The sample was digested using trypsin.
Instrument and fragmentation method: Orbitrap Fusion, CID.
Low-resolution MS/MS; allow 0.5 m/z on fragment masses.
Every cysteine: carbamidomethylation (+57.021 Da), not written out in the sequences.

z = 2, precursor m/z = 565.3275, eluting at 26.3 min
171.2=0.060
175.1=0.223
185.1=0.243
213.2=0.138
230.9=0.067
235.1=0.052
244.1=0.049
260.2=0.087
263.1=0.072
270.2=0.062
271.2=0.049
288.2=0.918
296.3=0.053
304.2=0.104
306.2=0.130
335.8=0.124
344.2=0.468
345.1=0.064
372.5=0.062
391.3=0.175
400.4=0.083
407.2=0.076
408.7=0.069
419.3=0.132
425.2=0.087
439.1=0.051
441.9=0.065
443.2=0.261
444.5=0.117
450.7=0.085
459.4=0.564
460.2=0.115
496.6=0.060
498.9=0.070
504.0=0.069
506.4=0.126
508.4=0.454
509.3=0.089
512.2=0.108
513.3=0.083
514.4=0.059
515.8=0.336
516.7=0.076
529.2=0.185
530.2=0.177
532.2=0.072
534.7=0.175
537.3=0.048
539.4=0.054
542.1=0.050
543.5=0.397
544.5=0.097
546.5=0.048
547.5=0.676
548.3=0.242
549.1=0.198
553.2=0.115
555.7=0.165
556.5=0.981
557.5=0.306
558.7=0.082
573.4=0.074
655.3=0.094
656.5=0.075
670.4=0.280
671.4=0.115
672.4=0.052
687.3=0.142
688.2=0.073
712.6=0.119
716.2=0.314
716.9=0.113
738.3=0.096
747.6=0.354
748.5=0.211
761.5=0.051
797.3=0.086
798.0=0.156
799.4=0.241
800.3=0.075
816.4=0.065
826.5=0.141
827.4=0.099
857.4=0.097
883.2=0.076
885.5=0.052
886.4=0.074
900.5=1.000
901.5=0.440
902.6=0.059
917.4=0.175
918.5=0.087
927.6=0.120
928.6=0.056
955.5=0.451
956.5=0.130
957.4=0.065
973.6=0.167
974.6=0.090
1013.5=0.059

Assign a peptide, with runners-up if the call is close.
1) VITENIRER, almost certain

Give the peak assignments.
y1 (175.1), y2 (304.2), y4 (573.4), y5 (687.3), y5 2+ (344.2), y6 (816.4), y6 2+ (408.7), y7 (917.4), y7 2+ (459.4), y8 2+ (515.8), b2 (213.2), b4 (443.2), b6 (670.4), b7 (826.5), b8 (955.5), y6-NH3 (799.4), y8-NH3 (1013.5), b3-H2O (296.3), b5-H2O (539.4), a2 (185.1), precursor-H2O 2+ (556.5), b6 M+1 (671.4), y5 M+1 (688.2), y6-NH3 M+1 (800.3), y7 M+1 (918.5), b8 M+1 (956.5)

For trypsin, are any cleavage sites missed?
The count is 1, after R7.